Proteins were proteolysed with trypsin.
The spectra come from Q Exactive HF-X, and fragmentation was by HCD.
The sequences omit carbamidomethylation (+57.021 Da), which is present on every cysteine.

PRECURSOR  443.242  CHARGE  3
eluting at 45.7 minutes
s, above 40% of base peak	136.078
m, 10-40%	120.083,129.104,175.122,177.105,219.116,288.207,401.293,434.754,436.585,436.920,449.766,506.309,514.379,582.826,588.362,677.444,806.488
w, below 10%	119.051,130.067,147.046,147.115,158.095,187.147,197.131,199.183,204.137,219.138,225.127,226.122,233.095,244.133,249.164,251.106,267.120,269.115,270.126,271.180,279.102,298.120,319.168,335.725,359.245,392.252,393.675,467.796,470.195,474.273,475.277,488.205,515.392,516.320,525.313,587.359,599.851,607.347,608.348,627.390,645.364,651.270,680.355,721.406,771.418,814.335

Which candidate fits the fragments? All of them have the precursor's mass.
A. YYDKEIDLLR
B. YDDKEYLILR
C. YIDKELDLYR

B. b and y ions matched: 5 for A, 12 for B and 2 for C.

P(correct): 0.99
Ions assigned: [(136.078, "immonium Y"), (158.095, "y1-NH3+"), (175.122, "y1+"), (244.133, "int(DK)"), (251.106, "a2+"), (271.180, "y2-NH3+"), (279.102, "b2+"), (288.207, "y2+"), (401.293, "y3+"), (467.796, "y7++"), (488.205, "int(DDKE)"), (514.379, "y4+"), (525.313, "y8++"), (582.826, "y9++"), (651.270, "b5+"), (677.444, "y5+"), (806.488, "y6+"), (814.335, "b6+")]